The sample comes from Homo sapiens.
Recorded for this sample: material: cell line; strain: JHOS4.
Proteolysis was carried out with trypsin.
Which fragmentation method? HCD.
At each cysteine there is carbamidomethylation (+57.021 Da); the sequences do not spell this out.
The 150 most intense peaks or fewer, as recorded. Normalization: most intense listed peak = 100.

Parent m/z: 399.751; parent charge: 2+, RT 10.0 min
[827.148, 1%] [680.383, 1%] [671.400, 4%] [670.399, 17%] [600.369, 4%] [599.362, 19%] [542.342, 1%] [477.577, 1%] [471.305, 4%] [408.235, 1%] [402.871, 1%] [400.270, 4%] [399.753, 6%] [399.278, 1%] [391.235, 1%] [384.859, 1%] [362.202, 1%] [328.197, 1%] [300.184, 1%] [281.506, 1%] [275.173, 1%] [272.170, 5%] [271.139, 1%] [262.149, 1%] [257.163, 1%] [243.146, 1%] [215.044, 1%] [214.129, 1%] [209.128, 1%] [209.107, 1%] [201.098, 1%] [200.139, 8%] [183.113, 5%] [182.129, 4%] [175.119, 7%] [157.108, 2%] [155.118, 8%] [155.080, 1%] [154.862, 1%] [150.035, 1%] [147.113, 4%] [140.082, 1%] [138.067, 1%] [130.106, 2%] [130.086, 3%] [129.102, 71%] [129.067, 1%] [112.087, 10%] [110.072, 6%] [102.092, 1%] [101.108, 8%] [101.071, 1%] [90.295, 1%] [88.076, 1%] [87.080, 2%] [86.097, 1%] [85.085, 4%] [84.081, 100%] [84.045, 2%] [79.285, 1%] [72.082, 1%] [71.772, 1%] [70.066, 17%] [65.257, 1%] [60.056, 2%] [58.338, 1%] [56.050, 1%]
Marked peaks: y1 175.119, y2 272.170, y4 471.305, y5 542.342, y6 599.362, y6^2+ 300.184, y7 670.399, b2 200.139, b3 257.163, b4 328.197, y1-H2O 157.108, b2-H2O 182.129, b2-NH3 183.113, a1 101.108, prec-NH3^2+ 391.235, prec^2+ 399.753, int AGAA 271.139, P immonium 70.066, K-NH3 immonium 84.081, R-NH3 immonium 112.087, K-NH3 immonium isotope 85.085, y6 isotope 600.369, y7 isotope 671.400
Proposed peptides:
1. KAGAAKPR (0.99)
Calculated mass: 797.4872 Da; Bond coverage: 6 of 7; Residues whose order the peaks leave open: A5-K6